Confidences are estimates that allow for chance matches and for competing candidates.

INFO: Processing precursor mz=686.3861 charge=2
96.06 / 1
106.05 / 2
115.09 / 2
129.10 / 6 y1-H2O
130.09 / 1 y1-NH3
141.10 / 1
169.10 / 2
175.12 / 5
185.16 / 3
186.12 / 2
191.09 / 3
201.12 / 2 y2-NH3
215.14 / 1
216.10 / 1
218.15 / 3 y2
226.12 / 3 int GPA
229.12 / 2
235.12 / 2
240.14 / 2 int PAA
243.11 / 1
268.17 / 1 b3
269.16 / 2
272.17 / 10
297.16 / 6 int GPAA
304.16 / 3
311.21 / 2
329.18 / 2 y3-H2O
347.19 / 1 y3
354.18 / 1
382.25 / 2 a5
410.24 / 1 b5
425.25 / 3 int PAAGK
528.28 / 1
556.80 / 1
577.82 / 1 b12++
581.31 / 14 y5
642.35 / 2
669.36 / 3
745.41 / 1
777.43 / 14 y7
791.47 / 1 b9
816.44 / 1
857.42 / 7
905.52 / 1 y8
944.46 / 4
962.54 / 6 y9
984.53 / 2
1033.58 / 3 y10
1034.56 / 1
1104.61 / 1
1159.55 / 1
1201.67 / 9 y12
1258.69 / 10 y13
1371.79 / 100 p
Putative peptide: IGPAAGKPVPHEAK
How sure: probable
Mods: none | Chemical formula: C62H102N18O17 | Share of listed intensity explained: 73% | Bond coverage: 10 of 13 | Source protein: D-alanyl-D-alanine carboxypeptidase DacF (dacF, A0ABY3Z4N3) | Protein positions: 893-906

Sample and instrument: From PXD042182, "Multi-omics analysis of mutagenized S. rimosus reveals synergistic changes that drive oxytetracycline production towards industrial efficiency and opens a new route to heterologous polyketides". Sample source (organism): Streptomyces rimosus subsp. rimosus. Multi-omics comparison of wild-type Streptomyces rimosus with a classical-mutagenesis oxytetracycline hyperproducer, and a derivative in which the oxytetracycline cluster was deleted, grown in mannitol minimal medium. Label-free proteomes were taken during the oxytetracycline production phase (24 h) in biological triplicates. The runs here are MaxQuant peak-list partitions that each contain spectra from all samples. Sample conditions: material: cells. Protease used: trypsin. Source instrument: Q Exactive HF. Note that fragments of known charge are reported as if singly charged.